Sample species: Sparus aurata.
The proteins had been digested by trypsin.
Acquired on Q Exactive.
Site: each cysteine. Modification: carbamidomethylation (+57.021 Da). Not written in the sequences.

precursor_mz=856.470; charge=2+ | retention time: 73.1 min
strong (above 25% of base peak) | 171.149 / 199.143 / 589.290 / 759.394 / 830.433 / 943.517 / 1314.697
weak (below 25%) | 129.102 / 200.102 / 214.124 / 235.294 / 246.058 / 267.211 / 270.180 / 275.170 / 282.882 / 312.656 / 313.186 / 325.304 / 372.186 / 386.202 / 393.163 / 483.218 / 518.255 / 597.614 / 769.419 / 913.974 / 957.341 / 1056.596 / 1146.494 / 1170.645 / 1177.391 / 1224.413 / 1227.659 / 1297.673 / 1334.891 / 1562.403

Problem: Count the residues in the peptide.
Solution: 17 residues long.

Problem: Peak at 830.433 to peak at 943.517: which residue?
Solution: Observed difference: 113.084. Matching residue: leucine or isoleucine (L/I). Residue mass: 113.084.

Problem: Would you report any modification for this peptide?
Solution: No, there is none to report.

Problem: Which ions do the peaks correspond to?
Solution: y2 +QK at 275.170, y4 +NE at 518.255, y5 +A at 589.290, y7 +GI at 759.394, y8 +A at 830.433, y9 +I at 943.517, y10 +I at 1056.596, y11 +N at 1170.645, y12 +G at 1227.659, y13 +S at 1314.697, b2 +VV at 199.143, b3 +A at 270.180, b8 at 769.419, y1-H2O at 129.102, y3-H2O at 386.202, y13-NH3 at 1297.673, a2 at 171.149, internal-AQ at 200.102, internal-AGIA at 313.186, internal-SGNI at 372.186

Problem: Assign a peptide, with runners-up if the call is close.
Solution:
1. VVAQSGNIIAGIANEQK (0.99)